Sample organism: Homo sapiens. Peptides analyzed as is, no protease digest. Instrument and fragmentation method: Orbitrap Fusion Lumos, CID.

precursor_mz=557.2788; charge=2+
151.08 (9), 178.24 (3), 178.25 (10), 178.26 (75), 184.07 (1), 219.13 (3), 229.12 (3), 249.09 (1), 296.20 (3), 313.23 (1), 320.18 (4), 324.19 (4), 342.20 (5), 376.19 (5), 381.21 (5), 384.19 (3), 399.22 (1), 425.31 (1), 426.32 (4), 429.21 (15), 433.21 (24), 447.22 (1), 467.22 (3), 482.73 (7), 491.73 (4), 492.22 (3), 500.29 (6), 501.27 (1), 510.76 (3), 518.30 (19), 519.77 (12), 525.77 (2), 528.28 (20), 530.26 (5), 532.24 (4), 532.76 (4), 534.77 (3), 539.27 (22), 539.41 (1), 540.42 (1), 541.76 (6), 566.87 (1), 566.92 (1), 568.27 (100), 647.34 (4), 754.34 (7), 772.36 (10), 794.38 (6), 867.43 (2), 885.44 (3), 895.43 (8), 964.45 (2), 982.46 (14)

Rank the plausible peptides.
EVIGFTM[+15.9949]TSL (99%)

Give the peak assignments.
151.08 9 ?
178.24 3 ?
178.25 10 ?
178.26 75 ?
184.07 1 ?
219.13 3 y2
229.12 3 b2
249.09 1 internal TM[+15.9949]
296.20 3 ?
313.23 1 ?
320.18 4 y3
324.19 4 b3-H2O
342.20 5 b3
376.19 5 ?
381.21 5 b4-H2O
384.19 3 ?
399.22 1 b4
425.31 1 ?
426.32 4 ?
429.21 15 ?
433.21 24 ?
447.22 1 ?
467.22 3 y4
482.73 7 ?
491.73 4 ?
492.22 3 ?
500.29 6 ?
501.27 1 ?
510.76 3 ?
518.30 19 ?
519.77 12 ?
525.77 2 ?
528.28 20 b5-H2O
530.26 5 ?
532.24 4 ?
532.76 4 ?
534.77 3 ?
539.27 22 ?
539.41 1 ?
540.42 1 ?
541.76 6 ?
566.87 1 ?
566.92 1 ?
568.27 100 y5
647.34 4 b6
754.34 7 y7-H2O
772.36 10 y7
794.38 6 b7
867.43 2 y8-H2O
885.44 3 y8
895.43 8 b8
964.45 2 b9-H2O
982.46 14 b9

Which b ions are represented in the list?
b2, b3, b4, b6, b7, b8 and b9.

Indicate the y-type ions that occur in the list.
y2, y3, y4, y5, y7 and y8.

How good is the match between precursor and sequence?
Computed m/z 557.2785, giving +0.6 ppm error.

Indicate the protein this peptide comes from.
Diacylglycerol kinase zeta (DGKZ, Q13574), residues 560 to 569.